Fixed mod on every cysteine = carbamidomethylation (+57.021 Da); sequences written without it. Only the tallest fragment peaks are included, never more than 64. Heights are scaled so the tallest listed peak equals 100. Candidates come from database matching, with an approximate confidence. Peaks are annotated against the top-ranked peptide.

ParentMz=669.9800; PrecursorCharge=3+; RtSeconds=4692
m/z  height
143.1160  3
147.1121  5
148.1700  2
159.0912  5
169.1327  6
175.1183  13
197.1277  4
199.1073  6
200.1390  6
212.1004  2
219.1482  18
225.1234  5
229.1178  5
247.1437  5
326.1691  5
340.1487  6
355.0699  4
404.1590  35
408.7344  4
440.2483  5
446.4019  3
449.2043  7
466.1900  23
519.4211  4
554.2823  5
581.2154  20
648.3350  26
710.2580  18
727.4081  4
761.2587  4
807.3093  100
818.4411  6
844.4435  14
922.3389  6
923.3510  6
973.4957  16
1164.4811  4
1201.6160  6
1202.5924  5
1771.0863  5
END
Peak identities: 169.1327 = internal-PV-CO | 175.1183 = y1+ | 197.1277 = internal-PV | 200.1390 = b2+ | 229.1178 = internal-VE | 326.1691 = internal-PVE | 404.1590 = y6++ | 449.2043 = internal-LGYD | 466.1900 = y3+ | 554.2823 = internal-PVELD | 581.2154 = y4+ | 648.3350 = b6+ | 710.2580 = y5+ | 807.3093 = y6+ | 922.3389 = y7+ | 973.4957 = b9+ | 1201.6160 = b11+
Ranked matches: {"AKLGYDPVELDPEDMCR": "99%"}
Mods: only the fixed ones
Monoisotopic mass: 2006.9078 Da
Share of listed intensity explained: 71%
Bond coverage: 9 of 16
From protein: DNA polymerase epsilon catalytic subunit A (POLE, Q07864)
Measured neutral mass: 2006.918 Da
Residues the ladder does not order: A1-K2, L3-D6, P7-E9, M15-C16

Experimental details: In terms of species, the sample is from Homo sapiens. Experimental condition: material: cultured cells; fraction: HILIC fraction 11. Protein digestion was performed with trypsin. MS/MS fragmentation: HCD.